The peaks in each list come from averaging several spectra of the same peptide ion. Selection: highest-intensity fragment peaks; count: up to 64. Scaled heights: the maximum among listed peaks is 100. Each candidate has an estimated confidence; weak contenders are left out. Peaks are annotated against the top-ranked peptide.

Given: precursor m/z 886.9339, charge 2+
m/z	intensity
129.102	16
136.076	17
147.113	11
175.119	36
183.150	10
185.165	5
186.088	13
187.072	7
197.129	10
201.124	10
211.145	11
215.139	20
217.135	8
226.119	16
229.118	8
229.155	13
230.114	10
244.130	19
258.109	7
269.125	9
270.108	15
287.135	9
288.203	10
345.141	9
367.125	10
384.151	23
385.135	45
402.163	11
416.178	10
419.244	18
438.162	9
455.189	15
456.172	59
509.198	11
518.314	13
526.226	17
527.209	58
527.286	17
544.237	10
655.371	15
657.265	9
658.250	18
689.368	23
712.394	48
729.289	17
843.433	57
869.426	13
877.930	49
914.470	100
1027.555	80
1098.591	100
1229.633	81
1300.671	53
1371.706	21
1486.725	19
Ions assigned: 175.119 -> y1 +R, 288.203 -> y2 +L, 419.244 -> y3 +M, 518.314 -> y4 +V, 655.371 -> y5 +H, 712.394 -> y6 +G, 843.433 -> y7 +M, 914.470 -> y8 +A, 1027.555 -> y9 +L, 1098.591 -> y10 +A, 1229.633 -> y11 +M, 1300.671 -> y12 +A, 1371.706 -> y13 +A, 1486.725 -> y14 +D, 186.088 -> b2 +QG, 287.135 -> b3 +T, 402.163 -> b4 +D, 544.237 -> b6 +AA, 269.125 -> b3-H2O, 270.108 -> b3-NH3, 384.151 -> b4-H2O, 385.135 -> b4-NH3, 455.189 -> b5-H2O, 456.172 -> b5-NH3, 526.226 -> b6-H2O, 527.209 -> b6-NH3, 657.265 -> b7-H2O, 658.250 -> b7-NH3, 729.289 -> b8-NH3, 877.930 -> prec-H2O^2+, 187.072 -> internal DA, 258.109 -> internal DAA, 345.141 -> internal GTDA
Interpretation: QGTDAAMALAMGHVMLR [confident]
Monoisotopic mass: 1771.8532 Da | Cleavages seen: 15 of 16 | Residues the ladder does not order: Q1-G2

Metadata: The sample was prepared from Escherichia coli. Note that fragmentation was by HCD.